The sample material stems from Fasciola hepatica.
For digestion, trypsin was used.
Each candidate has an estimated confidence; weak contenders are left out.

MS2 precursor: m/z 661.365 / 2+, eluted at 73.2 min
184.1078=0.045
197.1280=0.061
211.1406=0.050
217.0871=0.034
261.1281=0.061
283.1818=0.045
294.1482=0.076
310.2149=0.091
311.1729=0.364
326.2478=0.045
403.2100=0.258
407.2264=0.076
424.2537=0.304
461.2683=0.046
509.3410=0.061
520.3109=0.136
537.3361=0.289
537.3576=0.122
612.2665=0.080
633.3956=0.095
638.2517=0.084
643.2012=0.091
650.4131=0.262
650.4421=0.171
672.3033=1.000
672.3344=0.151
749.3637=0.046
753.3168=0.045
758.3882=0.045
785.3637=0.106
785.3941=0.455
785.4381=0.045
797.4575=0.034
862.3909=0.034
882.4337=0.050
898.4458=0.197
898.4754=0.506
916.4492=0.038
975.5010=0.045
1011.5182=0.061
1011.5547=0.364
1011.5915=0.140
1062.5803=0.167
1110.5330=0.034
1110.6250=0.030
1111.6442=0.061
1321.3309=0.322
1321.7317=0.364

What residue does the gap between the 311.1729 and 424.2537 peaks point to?
The spacing of 113.0808 matches leucine or isoleucine (L/I), whose residue mass is 113.0841.

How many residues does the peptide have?
Residues: 13.

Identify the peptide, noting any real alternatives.
NPVILIPGDGGNR [confident]

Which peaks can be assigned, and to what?
a2+ at 184.11, PV internal at 197.13, a3+ at 283.18, b3-NH3+ at 294.15, b3+ at 311.17, y4+ at 403.21, b4-NH3+ at 407.23, b4+ at 424.25, a5+ at 509.34, b5-NH3+ at 520.31, b5+ at 537.34, b6-NH3+ at 633.40, b6+ at 650.41, y7+ at 672.30, y8+ at 785.39, y9+ at 898.48, y10+ at 1011.55, y11+ at 1110.63

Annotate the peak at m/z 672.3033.
Peak at m/z 672.3033, assigned y7+: the last 7 residues (PGDGGNR), charge 1+.

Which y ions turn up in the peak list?
y4, y7, y8, y9, y10 and y11.